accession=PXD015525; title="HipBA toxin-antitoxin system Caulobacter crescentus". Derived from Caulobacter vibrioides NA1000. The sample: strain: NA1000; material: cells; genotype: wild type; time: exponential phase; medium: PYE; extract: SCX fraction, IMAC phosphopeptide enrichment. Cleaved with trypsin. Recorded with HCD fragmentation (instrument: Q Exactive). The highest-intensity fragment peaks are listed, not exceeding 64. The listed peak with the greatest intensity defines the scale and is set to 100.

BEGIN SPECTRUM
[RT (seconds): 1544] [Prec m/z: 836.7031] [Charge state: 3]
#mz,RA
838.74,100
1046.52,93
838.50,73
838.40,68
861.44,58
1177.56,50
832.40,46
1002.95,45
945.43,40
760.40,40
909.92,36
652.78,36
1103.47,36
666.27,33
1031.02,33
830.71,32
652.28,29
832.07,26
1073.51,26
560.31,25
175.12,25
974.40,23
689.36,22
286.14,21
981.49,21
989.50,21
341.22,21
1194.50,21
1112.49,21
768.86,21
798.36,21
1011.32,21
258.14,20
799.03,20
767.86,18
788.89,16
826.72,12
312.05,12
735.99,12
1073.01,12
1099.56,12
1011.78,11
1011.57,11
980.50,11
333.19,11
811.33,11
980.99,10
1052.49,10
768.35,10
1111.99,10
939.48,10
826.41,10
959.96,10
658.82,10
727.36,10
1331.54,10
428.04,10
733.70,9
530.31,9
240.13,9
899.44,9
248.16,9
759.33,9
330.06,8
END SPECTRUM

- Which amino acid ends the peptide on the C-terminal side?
  Arginine [R].

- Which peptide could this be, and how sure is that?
  DGLW[Dioxidation]DAFHGYHMGQTAENIASR
Match confidence: very likely, 90%

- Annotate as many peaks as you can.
  y1 (175.12), a3 (258.14), b3 (286.14), y3 (333.19), y5 (560.31), b11++ (666.27), y6 (689.36), y14-NH3++ (759.33), y7 (760.40), y14++ (767.86), prec-H2O+++ (830.71), y8 (861.44), y16++ (909.92), b8 (974.40), y9 (989.50), y18++ (1002.95), y10 (1046.52), y19-NH3++ (1103.47), y19++ (1111.99), y19++ iso1 (1112.49), y11 (1177.56), b11 (1331.54)

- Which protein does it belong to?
  Acetyl-CoA acetyltransferase (CCNA_00544, A0A0H3C5Q0), residues 145 to 166.